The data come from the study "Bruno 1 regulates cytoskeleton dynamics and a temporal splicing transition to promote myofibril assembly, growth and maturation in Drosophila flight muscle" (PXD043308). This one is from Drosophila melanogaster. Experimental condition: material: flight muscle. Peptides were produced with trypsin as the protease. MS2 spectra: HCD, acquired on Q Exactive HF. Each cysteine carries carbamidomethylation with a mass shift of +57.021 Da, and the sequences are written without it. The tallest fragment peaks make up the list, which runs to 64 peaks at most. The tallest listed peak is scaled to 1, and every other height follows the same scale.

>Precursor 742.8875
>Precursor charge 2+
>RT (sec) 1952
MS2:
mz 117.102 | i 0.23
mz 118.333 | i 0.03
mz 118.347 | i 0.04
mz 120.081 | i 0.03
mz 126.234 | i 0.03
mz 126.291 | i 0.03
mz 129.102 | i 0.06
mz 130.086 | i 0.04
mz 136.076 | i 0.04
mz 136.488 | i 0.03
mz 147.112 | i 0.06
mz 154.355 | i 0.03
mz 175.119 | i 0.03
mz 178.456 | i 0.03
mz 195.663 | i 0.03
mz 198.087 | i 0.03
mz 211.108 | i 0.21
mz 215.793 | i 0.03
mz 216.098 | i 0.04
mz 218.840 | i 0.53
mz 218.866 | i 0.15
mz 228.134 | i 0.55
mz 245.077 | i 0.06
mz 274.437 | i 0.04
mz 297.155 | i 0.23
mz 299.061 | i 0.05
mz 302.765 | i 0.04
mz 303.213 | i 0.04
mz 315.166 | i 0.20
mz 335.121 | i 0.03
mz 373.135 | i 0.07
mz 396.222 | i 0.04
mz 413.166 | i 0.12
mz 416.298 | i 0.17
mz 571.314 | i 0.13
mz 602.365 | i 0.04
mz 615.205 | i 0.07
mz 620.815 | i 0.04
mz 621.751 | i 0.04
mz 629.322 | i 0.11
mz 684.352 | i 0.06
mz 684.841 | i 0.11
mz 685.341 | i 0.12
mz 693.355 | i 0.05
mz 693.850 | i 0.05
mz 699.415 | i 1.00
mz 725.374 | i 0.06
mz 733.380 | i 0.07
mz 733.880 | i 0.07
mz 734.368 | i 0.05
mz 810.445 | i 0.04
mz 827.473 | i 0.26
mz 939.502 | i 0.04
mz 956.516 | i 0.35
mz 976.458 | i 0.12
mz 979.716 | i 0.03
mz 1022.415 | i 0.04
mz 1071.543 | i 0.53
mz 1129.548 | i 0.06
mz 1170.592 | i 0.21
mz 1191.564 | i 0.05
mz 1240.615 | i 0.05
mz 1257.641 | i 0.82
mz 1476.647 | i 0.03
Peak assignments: 147.112: y1 +K, 303.213: y2 +R, 416.298: y3 +I, 602.365: y5 +GE, 699.415: y6 +P, 827.473: y7 +Q, 956.516: y8 +E, 1071.543: y9 +D, 1257.641: y11 +SV, 629.322: y11(2+), 693.355: y12(2+) +Q, 228.134: b2 +VQ, 315.166: b3 +S, 129.102: y1-18, 130.086: y1-17, 810.445: y7-17, 1240.615: y11-17, 620.815: y11-17(2+), 684.352: y12-18(2+), 684.841: y12-17(2+), 211.108: b2-17, 297.155: b3-18, 396.222: b4-18, 733.880: precursor-18(2+), 198.087: internal-QS-18, 216.098: internal-QS, 245.077: internal-DE, 373.135: internal-DEQ, 685.341: y12-17(2+)+i
Interpretation: VQSVDEQPGEIRK (near certain)
Modified residues: none
Chemical formula: C62H105N19O23
Calculated mass: 1483.7631 Da
Mass error: -1.8 ppm
Intensity explained: 68%
Cleavages seen: 11 of 12
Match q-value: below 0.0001
Source protein: Mitochondrial ribosomal protein S34 (mRpS34, Q9VV39)
Neutral mass: 1483.760 Da
Residues the ladder does not order: G9-E10